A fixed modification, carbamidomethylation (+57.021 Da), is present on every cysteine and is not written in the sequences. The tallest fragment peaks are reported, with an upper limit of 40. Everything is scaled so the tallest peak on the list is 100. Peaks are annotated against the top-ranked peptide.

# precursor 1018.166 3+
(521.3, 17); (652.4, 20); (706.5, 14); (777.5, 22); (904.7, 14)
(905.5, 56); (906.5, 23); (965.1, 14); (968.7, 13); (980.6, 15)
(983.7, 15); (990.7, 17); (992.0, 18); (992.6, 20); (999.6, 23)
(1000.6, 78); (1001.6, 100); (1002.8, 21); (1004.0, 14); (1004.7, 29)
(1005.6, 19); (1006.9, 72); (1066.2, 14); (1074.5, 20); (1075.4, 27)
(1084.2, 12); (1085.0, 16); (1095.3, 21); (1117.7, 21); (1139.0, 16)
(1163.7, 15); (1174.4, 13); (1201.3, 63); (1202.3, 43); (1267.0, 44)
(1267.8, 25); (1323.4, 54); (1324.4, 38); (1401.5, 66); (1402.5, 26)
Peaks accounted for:
521.3: b5
652.4: b6
706.5: y7
777.5: y8
904.7: b16++
905.5: y10
906.5: y10 M+1
968.7: b17++
980.6: y28+++
1004.7: y11
1005.6: y11 M+1
1074.5: b19++
1095.3: y21++
1117.7: y12
1139.0: b21++
1174.4: b22++
1201.3: y23++
1267.0: y24++
1323.4: y25++
1401.5: y27++
Possible sequences:
* NHGVIMPDANKENCLNQLVGAAFGAAGQR (confidence 0.90)
Elemental formula: C128H206N42O41S2
Share of listed intensity explained: 48%
Cleavages seen: 12 of 28
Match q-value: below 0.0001

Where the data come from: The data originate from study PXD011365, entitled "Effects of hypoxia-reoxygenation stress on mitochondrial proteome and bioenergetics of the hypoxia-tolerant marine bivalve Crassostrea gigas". Sample organism: Magallana gigas. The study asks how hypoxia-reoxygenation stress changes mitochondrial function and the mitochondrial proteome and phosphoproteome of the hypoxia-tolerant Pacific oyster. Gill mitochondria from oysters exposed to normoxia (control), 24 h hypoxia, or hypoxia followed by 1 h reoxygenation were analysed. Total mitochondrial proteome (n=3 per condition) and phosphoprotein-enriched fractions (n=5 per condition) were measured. Sample conditions: material: gill mitochondria; extract: phosphoprotein-enriched mitochondrial proteins. The proteins were cleaved with trypsin. The fragmentation method was CID. Fragments were measured at unit resolution, so match them within 0.5 m/z.